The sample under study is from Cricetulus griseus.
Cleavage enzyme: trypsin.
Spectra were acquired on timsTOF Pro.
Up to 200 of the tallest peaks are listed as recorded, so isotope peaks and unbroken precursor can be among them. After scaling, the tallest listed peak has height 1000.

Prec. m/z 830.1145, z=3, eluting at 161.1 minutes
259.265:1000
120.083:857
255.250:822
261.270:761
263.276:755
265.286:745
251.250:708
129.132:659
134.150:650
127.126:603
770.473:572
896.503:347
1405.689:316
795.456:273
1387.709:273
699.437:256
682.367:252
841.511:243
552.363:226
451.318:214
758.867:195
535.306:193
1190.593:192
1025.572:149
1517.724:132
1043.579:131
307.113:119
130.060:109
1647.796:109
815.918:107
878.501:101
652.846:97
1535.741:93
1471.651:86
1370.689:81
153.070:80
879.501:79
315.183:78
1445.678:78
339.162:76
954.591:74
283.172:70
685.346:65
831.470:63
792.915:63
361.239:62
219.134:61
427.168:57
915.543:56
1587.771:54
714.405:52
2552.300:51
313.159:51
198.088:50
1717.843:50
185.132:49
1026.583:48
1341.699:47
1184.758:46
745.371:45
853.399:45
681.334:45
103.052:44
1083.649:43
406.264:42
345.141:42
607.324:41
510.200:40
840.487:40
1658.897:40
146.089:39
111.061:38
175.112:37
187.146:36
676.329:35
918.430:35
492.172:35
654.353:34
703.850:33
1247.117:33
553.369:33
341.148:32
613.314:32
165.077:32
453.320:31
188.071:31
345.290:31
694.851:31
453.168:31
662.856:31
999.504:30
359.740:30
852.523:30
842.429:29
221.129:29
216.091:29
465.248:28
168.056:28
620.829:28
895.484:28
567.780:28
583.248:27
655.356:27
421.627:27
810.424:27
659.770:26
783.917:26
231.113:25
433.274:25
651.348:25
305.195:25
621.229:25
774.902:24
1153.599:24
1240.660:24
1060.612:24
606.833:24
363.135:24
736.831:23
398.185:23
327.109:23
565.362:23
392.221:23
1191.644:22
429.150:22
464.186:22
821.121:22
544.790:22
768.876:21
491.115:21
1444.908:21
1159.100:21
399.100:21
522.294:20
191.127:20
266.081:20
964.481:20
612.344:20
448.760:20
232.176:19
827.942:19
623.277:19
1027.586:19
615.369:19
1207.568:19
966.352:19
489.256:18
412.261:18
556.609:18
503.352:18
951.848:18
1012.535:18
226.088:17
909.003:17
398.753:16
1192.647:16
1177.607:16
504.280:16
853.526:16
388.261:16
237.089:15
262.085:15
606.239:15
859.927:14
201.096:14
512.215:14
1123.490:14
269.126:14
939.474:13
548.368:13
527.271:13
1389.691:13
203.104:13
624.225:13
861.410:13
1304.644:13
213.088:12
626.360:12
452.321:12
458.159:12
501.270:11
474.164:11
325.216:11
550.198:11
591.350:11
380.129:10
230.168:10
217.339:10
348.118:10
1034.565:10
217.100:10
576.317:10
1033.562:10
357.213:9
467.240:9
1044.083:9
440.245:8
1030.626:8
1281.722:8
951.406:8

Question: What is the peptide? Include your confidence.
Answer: (tmtpro)-TEFLTFM(ox)NTELAAFTK(tmtpro) (99%)

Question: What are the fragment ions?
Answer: immonium F at 120.083, tag reporter at 127.126, tag reporter at 129.132, tag reporter at 134.150, int NTE at 345.141, int M(ox)NT at 363.135, b1 at 406.264, y5-H2O^2+ at 412.261, y1 at 451.318, y1 isotope at 452.321, int M(ox)NTE at 492.172, int TFM(ox)N at 510.200, b2 at 535.306, y2 at 552.363, y2 isotope at 553.369, b3 at 682.367, y3 at 699.437, y4 at 770.473, b4 at 795.456, y5 at 841.511, b5-H2O at 878.501, b5-H2O isotope at 879.501, y13-NH3^2+ at 895.484, b5 at 896.503, y6 at 954.591, b6-H2O at 1025.572, b6-H2O isotope at 1026.583, b6-H2O 2nd isotope at 1027.586, b6 at 1043.579, y7 at 1083.649, b7 at 1190.593, y9-NH3 at 1281.722, b8 at 1304.644, b9-CH4SO at 1341.699, b9-H2O at 1387.709, b9 at 1405.689, b10-NH3 at 1517.724, b11 at 1647.796

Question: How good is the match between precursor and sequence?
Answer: Theoretical m/z = 830.1145, thus error = 0.0 ppm.